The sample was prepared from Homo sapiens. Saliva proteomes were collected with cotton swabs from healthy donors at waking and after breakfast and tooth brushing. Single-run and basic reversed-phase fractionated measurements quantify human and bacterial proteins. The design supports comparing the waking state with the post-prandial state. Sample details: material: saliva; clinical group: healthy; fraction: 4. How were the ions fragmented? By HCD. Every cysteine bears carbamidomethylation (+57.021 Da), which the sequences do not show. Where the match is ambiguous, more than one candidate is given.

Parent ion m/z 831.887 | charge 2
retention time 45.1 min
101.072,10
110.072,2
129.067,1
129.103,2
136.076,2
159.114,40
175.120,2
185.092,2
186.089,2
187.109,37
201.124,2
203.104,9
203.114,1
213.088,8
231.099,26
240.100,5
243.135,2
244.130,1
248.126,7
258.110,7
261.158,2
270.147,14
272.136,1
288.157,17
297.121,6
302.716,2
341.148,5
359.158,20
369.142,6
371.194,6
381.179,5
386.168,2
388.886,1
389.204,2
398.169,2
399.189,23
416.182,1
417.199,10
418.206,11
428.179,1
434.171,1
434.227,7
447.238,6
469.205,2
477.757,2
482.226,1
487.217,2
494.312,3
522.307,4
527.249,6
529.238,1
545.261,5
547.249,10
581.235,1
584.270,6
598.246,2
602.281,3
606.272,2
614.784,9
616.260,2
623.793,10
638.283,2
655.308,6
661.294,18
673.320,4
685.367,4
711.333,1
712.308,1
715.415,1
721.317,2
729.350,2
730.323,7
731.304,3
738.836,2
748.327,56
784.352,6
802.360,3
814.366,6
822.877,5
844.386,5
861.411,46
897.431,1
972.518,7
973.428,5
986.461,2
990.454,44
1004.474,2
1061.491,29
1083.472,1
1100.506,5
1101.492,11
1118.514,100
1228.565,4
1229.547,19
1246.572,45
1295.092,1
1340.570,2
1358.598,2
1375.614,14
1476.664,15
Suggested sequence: SVTEQGAELSNEERN (prob. 0.99)
Mods: none; Elemental formula: C65H107N21O30; Theoretical neutral mass: 1661.7493 Da; Intensity explained: 86%; Bonds covered: 11 of 14; Protein: 14-3-3 protein zeta/delta (YWHAZ, P63104); Protein positions: 28-42; Protein's organism: Homo sapiens; Precursor neutral mass: 1661.759 Da; Order not fixed by the main ion series: S1-V2, E13-N15
Identified fragments:
101.072,immonium Q
129.067,int(GA)
159.114,a2
186.089,int(QG)
187.109,b2
201.124,int(VT)
203.104,int(TE-CO)
213.088,int(TE-H2O)
231.099,int(TE)
240.100,int(EQ-H2O)
243.135,int(EL)
258.110,int(EQ)
270.147,b3-H2O
272.136,y2-NH3
288.157,b3
341.148,int(TEQ-H2O)
359.158,int(TEQ)
371.194,int(GAEL)
386.168,int(EQGA)
389.204,a4
399.189,b4-H2O
416.182,int(TEQG)
417.199,b4
418.206,y3
487.217,y8-NH3++
527.249,b5-H2O
529.238,y4-H2O
545.261,b5
547.249,y4
584.270,b6-H2O
602.281,b6
614.784,y11-H2O++
623.793,y11++
655.308,b7-H2O
661.294,y5
673.320,b7
731.304,y6-NH3
738.836,y13++
748.327,y6
784.352,b8-H2O
802.360,b8
822.877,parent-H2O++
844.386,y7-NH3
861.411,y7
897.431,b9-H2O
973.428,y8-NH3
990.454,y8
1061.491,y9
1100.506,y10-H2O
1101.492,y10-NH3
1118.514,y10
1228.565,y11-H2O
1229.547,y11-NH3
1246.572,y11
1358.598,y12-NH3
1375.614,y12
1476.664,y13